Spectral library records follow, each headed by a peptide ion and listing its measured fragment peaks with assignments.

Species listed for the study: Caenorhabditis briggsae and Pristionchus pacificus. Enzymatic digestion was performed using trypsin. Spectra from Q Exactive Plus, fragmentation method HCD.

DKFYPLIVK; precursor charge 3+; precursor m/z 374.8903
84.045 5
84.082 29 imm. K-NH3
85.011 15
86.097 100 imm. L/I
91.058 16
93.055 5
96.467 17
97.065 8
101.060 5
103.022 8
115.076 6
118.998 4
120.081 46 imm. F
123.080 5
129.102 34 y(1)-H2O
130.087 27 y(1)-NH3
134.993 31
136.076 65 imm. Y
147.113 76 y(1)
166.086 6
166.965 5
169.086 13
175.119 5
183.149 9 PL-CO internal
185.165 23 IV-CO internal
191.020 14
199.181 7 LI-CO internal
209.092 4
211.144 15 PL internal
213.110 5
213.159 10 IV internal
219.014 16
226.119 5 b(2)-H2O
227.175 8 LI internal
228.171 5 y(2)-H2O
244.130 10 b(2)
246.181 36 y(2)
263.140 5
263.637 15
285.205 24 y(5)(2+)
287.006 9
288.007 11
289.004 5
321.029 9
321.170 8
324.228 9 PLI internal
339.038 18
339.144 5
356.071 20
357.070 26
358.069 43
359.066 27
359.265 40 y(3)
362.172 8
373.186 10 b(3)-H2O
389.178 5
391.196 13 b(3)
467.228 5
472.350 24 y(4)
488.253 6
526.263 11 a(4)
554.261 56 b(4)
569.400 15 y(5)
651.312 8 b(5)
Estimated confidence: confident

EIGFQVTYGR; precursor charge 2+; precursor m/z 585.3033
84.045 12 imm. E-H2O
84.081 9
86.097 51 imm. L/I
87.056 6
96.467 8
101.072 24 imm. Q
102.056 8 a(1)
110.072 6
120.081 62 imm. F
129.102 17
130.086 6
136.076 24 imm. Y
147.113 14
159.113 20
162.091 11
163.072 13
175.119 9 y(1)
177.103 16 GF-CO internal
187.108 11
197.129 17
201.124 6 VT internal
202.082 5
205.097 8 GF internal
215.139 58 a(2)
219.148 8
225.124 15 b(2)-H2O
232.139 9 y(2)
243.134 15 b(2)
248.162 10
259.108 14
277.118 100
282.145 7 b(3)-H2O
300.156 6 b(3)
305.113 18
322.140 10 TYG internal
345.178 6
353.185 9 y(6)-H2O(2+)
362.203 14
389.181 11
395.204 9 y(3)
401.220 11
429.215 9 b(4)-H2O
433.172 6
454.177 16
474.235 7
488.250 7
493.245 12
496.252 35 y(4)
557.271 7 b(5)-H2O
562.213 8
595.320 29 y(5)
606.326 8
607.334 10
656.339 6 b(6)-H2O
706.353 7 y(6)-NH3
723.379 31 y(6)
735.372 14
736.374 17
846.408 13
847.407 19
863.427 13
864.429 17
870.443 7 y(7)
927.469 43 y(8)
Estimated confidence: confident

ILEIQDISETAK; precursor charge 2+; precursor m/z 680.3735
101.071 9 imm. Q
102.056 6 imm. E
110.072 6
120.081 13
129.102 12 y(1)-H2O
130.087 6 y(1)-NH3
136.076 16
147.113 16 y(1)
159.092 16
171.113 6
171.149 39
173.129 5
175.120 10
183.113 12
197.129 8
199.144 18
199.181 100 a(2)
200.139 7 y(2)-H2O
201.124 16 y(2)-NH3
211.108 7
215.139 18 LE-CO internal
218.150 10 y(2)
227.175 82 b(2)
228.134 22
230.077 6
243.134 19 LE internal
249.160 9
282.181 14
319.198 5 y(3)
343.162 34
356.218 53 b(3)
411.226 9
531.163 43
535.273 22 y(5)
567.297 21
580.696 6
594.824 10
623.837 8 y(11)(2+)
648.358 11 y(6)
658.768 6
659.370 8
671.340 5
717.878 18
763.385 31 y(7)
774.402 18
783.391 6
783.890 11
863.215 7
873.428 5 y(8)-H2O
874.416 12 y(8)-NH3
885.430 5
891.442 47 y(8)
897.405 7
903.442 30
926.463 6
964.267 8
1004.527 42 y(9)
1016.525 9
1061.319 45
1083.497 7
1115.559 7 y(10)-H2O
1131.555 21
1133.571 73 y(10)
1246.648 11 y(11)
Estimated confidence: confident